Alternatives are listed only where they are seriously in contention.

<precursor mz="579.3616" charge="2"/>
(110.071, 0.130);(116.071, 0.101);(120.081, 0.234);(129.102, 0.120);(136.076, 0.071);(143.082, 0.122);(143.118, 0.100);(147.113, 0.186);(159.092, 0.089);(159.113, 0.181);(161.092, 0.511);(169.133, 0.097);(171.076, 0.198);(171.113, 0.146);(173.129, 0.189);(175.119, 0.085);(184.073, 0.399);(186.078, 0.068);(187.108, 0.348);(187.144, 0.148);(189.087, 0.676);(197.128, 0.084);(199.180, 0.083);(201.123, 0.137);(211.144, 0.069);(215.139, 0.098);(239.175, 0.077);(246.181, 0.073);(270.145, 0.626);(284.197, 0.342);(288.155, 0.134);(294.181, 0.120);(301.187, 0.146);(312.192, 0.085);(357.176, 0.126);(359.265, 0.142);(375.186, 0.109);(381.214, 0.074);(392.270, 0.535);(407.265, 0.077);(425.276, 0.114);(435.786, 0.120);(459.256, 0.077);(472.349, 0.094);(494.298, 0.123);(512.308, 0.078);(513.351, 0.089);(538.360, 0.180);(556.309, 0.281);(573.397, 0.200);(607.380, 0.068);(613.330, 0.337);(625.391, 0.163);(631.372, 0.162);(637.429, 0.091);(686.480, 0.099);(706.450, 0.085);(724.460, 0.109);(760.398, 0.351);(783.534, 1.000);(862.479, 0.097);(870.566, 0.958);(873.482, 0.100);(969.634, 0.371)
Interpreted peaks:
y1-H2O 129.10
y1 147.11
internal-SV-CO 159.11
a2 161.09
b2-H2O 171.08
internal-SV 187.11
internal-LT-CO 187.14
b2 189.09
internal-LT-H2O 197.13
internal-PL 211.14
internal-LT 215.14
y2 246.18
b3-H2O 270.15
b3 288.16
internal-PLT-H2O 294.18
internal-PLT 312.19
b4-H2O 357.18
y3 359.27
b4 375.19
y7++ 392.27
internal-PLTI 425.28
y8++ 435.79
y4 472.35
internal-PLTIL 538.36
y5 573.40
internal-PLTILV 637.43
y6 686.48
y7 783.53
y8 870.57
y9 969.63
Top candidate: TSVSPLTILVK
Confidence: 99%
Mods: none
Calculated mass: 1156.7067 Da
Precursor mass error: +1.7 ppm
Matched intensity: 61%
Bonds covered: 9 of 10
Taxon: Phaffia rhodozyma
Observed mass: 1156.709 Da
Residues whose order the peaks leave open: T1-S2

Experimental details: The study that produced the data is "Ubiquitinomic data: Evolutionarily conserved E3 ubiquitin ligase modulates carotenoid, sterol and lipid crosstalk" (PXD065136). The sample was obtained from Phaffia rhodozyma. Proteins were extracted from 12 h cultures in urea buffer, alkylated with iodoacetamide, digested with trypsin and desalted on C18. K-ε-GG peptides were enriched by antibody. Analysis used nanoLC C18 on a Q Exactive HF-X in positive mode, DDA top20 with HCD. The digest was prepared with trypsin. Acquisition: HCD on Q Exactive HF-X.